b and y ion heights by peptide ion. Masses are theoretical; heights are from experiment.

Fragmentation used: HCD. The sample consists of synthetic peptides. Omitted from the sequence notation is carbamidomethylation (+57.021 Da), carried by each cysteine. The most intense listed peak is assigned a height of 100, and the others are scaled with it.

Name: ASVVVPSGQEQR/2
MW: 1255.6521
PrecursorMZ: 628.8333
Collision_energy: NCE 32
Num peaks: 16
159.076 1 b2
175.119 3 y1
258.145 14 b3
303.178 3 y2
357.213 23 b4
401.196 10 y7²⁺
432.220 1 y3
450.730 2 y8²⁺
456.282 2 b5
560.279 1 y4
617.300 2 y5
704.332 4 y6
801.385 100 y7
900.453 18 y8
999.522 8 y9
1098.590 1 y10

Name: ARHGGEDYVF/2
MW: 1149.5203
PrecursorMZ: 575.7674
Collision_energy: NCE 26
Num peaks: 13
166.086 19 y1
228.146 1 b2
265.155 13 y2
362.162 31 b7²⁺
365.204 2 b3
428.218 1 y3
443.694 100 b8²⁺
493.228 63 b9²⁺
608.290 2 b6
723.317 26 b7
886.380 71 b8
923.389 2 y8
985.449 26 b9

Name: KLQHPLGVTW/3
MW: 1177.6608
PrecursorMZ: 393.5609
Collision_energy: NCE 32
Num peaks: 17
205.097 95 y1
242.186 4 b2
254.156 5 b4²⁺
302.682 6 b5²⁺
306.145 11 y2
359.224 16 b6²⁺
370.245 3 b3
387.735 51 b7²⁺
405.219 4 y7²⁺
437.269 7 b8²⁺
462.235 23 y4
507.304 100 b4
575.319 70 y5
604.357 6 b5
717.441 11 b6
774.462 35 b7
873.531 12 b8

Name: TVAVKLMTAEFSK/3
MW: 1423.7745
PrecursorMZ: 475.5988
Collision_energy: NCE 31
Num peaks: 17
147.113 100 y1
201.123 74 b2
234.145 31 y2
272.160 10 b3
371.229 6 b4
381.213 24 y3
510.256 11 y4
527.784 79 y9²⁺
577.318 14 y10²⁺
581.293 21 y5
612.836 89 y11²⁺
662.371 9 y12²⁺
682.341 34 y6
813.381 59 y7
844.496 6 b8
926.465 62 y8
1054.560 25 y9

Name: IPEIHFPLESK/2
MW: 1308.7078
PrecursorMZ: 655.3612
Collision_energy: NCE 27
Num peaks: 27
147.113 3 y1
211.144 6 b2
234.145 16 y2
340.187 12 b3
363.187 2 y3
417.729 1 b7²⁺
429.229 11 y7²⁺
453.271 4 b4
474.271 1 b8²⁺
476.271 1 y4
485.771 4 y8²⁺
538.792 1 b9²⁺
550.293 5 y9²⁺
573.324 14 y5
582.308 1 b10²⁺
590.330 7 b5
598.819 100 y10²⁺
720.393 11 y6
737.398 7 b6
834.451 1 b7
857.452 14 y7
947.535 1 b8
970.536 5 y8
1076.578 6 b9
1099.578 7 y9
1163.609 1 b10
1196.631 4 y10

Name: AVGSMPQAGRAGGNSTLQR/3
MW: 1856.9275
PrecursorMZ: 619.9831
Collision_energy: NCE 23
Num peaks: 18
171.113 14 b2
228.134 3 b3
315.166 4 b4
446.207 7 b5
530.286 1 y10²⁺
558.797 3 y11²⁺
594.316 2 y12²⁺
604.341 1 y5
658.345 2 y13²⁺
671.318 1 b7
671.320 1 b15²⁺
706.871 92 y14²⁺
772.392 13 y15²⁺
815.908 7 y16²⁺
832.427 1 y8
844.418 100 y17²⁺
893.952 1 y18²⁺
903.464 1 y9

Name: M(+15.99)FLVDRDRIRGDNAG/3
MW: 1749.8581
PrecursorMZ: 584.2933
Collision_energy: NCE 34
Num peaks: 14
147.076 21 y2
261.119 4 y3
295.111 24 b2
408.195 25 b3
429.731 100 y8²⁺
487.244 10 y9²⁺
565.295 77 y10²⁺
672.342 20 y12²⁺
702.353 20 y7
728.884 37 y13²⁺
802.419 11 y14²⁺
838.420 33 b14²⁺
858.454 9 y8
893.419 10 b7

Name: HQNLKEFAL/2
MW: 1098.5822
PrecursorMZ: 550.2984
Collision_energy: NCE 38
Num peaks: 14
132.102 40 y1
203.139 37 y2
266.125 93 b2
311.177 8 b5²⁺
375.698 44 b6²⁺
380.168 52 b3
449.233 21 b7²⁺
484.751 7 b8²⁺
493.252 100 b4
607.345 13 y5
621.347 25 b5
750.389 12 b6
834.472 5 y7
897.458 5 b7

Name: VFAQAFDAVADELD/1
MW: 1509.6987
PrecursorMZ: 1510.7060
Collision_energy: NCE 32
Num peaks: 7
247.144 100 b2
318.181 44 b3
446.240 45 b4
517.277 82 b5
664.345 34 b6
779.372 47 b7
850.409 64 b8